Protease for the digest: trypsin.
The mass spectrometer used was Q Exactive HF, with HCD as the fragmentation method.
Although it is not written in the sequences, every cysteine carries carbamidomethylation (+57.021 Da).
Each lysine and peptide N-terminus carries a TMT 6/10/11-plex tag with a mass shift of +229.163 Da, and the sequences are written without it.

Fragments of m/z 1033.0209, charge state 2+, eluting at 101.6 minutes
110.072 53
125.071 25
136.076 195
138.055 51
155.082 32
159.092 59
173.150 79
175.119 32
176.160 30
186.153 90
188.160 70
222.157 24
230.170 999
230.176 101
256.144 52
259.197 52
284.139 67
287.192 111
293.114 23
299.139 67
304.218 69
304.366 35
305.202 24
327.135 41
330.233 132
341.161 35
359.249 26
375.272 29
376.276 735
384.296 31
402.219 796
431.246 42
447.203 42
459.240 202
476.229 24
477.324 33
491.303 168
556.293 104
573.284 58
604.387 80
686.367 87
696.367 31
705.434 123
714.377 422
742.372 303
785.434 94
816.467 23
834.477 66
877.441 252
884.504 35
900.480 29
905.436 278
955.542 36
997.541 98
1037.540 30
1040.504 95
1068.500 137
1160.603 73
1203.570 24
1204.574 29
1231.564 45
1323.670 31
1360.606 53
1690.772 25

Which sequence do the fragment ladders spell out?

The 2+ precursor at m/z 1033.0209 corresponds to a neutral mass of 2064.027 Da.

y series read C-terminus first; origin at water plus a proton (19.018):
y1 376.276: +357.258 = K(+229.16)
y2 491.303: +115.027 = D
y3 604.387: +113.084 = L/I
y4 705.434: +101.047 = T
y5 834.477: +129.043 = E
y6 997.541: +163.064 = Y
y7 1160.603: +163.062 = Y
y8 1323.670: +163.067 = Y
Beyond the last y ion, up to the whole peptide (MH+): 741.36 = a gap of unknown composition

The b ions, taken from the N-terminus, build up from a proton (1.007):
b1 287.192: +286.185 = G with the terminal +229.16
b2 402.219: +115.027 = D
b3 459.240: +57.021 = G
b4 556.293: +97.053 = P
b5 742.372: +186.079 = W
b6 905.436: +163.064 = Y
b7 1068.500: +163.064 = Y
b8 1231.564: +163.064 = Y
b9 1360.606: +129.042 = E

Sequence matched: GDGPWYYYETIDK (theoretical mass 2064.025 Da). Note that the steps do not separate L from I.

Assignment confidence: 0.99
Peak annotations: 376.276 is y1 | 491.303 is y2 | 604.387 is y3 | 705.434 is y4 | 834.477 is y5 | 997.541 is y6 | 1160.603 is y7 | 1323.670 is y8 | 287.192 is b1 | 402.219 is b2 | 459.240 is b3 | 556.293 is b4 | 742.372 is b5 | 905.436 is b6 | 1068.500 is b7 | 1231.564 is b8 | 1360.606 is b9 | 359.249 is y1-NH3 | 816.467 is y5-H2O | 259.197 is a1 | 431.246 is a3 | 714.377 is a5 | 877.441 is a6 | 1040.504 is a7 | 1203.570 is a8 | 155.082 is int(GP) | 256.144 is int(PW-CO) | 284.139 is int(PW) | 293.114 is int(YE) | 299.139 is int(YY-CO) | 327.135 is int(YY) | 341.161 is int(GPW) | 447.203 is int(PWY) | 136.076 is Imm-Y | 159.092 is Imm-W | 230.170 is whole tag | 1204.574 is a8 iso1